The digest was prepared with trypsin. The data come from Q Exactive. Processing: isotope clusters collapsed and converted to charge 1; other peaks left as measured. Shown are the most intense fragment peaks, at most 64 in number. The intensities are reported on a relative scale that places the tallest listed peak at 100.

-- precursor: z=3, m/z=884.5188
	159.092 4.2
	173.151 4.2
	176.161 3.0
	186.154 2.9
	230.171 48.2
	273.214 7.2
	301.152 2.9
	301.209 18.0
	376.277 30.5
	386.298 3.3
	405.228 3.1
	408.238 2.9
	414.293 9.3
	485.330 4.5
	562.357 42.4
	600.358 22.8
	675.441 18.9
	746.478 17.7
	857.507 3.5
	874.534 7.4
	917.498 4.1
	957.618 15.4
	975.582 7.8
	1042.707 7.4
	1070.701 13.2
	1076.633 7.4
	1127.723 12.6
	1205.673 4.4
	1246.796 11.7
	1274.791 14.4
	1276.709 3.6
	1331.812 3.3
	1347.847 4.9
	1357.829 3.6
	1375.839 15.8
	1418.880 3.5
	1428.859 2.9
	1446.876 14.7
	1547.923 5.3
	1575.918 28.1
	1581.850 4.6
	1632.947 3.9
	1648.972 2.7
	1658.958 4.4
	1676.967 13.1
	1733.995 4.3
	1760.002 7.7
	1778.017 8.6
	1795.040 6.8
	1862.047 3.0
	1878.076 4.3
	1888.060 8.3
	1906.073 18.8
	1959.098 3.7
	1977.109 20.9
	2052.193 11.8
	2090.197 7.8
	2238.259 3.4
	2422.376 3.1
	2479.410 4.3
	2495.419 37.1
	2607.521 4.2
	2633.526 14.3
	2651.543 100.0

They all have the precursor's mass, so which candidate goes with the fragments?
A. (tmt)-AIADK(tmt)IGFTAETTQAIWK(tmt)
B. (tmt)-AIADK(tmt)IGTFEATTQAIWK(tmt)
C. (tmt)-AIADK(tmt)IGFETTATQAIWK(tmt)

A.

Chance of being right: 99%
Interpreted peaks:
376.277 → y1
562.357 → y2
675.441 → y3
746.478 → y4
874.534 → y5
975.582 → y6
1076.633 → y7
1205.673 → y8
1276.709 → y9
1581.850 → y12
2052.193 → y14
2238.259 → y16
301.209 → b1
414.293 → b2
485.330 → b3
600.358 → b4
957.618 → b5
1070.701 → b6
1127.723 → b7
1274.791 → b8
1375.839 → b9
1446.876 → b10
1575.918 → b11
1676.967 → b12
1778.017 → b13
1906.073 → b14
1977.109 → b15
2090.197 → b16
857.507 → y5-NH3
1357.829 → b9-H2O
1428.859 → b10-H2O
1658.958 → b12-H2O
1760.002 → b13-H2O
1888.060 → b14-H2O
1959.098 → b15-H2O
273.214 → a1
386.298 → a2
1042.707 → a6
1246.796 → a8
1347.847 → a9
1418.880 → a10
1547.923 → a11
1648.972 → a12
1878.076 → a14
2651.543 → prec
301.152 → internal TQA
159.092 → immonium W
230.171 → tag ion